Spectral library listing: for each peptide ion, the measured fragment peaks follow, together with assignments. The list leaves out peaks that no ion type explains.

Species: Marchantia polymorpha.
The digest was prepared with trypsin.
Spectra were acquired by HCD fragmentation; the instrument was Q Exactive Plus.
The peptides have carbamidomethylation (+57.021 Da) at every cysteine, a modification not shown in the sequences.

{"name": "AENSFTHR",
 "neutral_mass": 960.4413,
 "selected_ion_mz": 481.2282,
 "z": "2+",
 "mz": [102.055, 110.072, 120.081, 173.092, 174.087, 175.119, 201.087, 202.083, 226.082, 239.114, 244.092, 295.151, 312.177, 315.129, 315.162, 324.167, 372.182, 372.673, 381.187, 413.225, 436.704, 437.200, 445.710, 472.222, 472.716, 542.284, 560.293, 629.316, 647.324, 743.355, 744.342, 761.368, 873.382, 890.409],
 "intensity": [263, 59, 79, 999, 65, 395, 635, 71, 53, 27, 38, 30, 187, 69, 47, 111, 38, 125, 208, 430, 249, 127, 96, 43, 90, 34, 375, 36, 541, 64, 229, 998, 55, 39],
 "label": ["Imm-E", "Imm-H", "Imm-F", "a2", "int(NS-CO)", "y1", "b2", "int(NS)", "int(EN-H2O)", "int(TH)", "int(EN)", "y2-NH3", "y2", "b3", "y5-H2O^2", "y5^2", "y6-H2O^2", "y6-NH3^2", "y6^2", "y3", "y7-H2O^2", "y7-NH3^2", "y7^2", "p-H2O^2", "p-NH3^2", "y4-H2O", "y4", "y5-H2O", "y5", "y6-H2O", "y6-NH3", "y6", "y7-NH3", "y7"]}
Assignment confidence: 0.99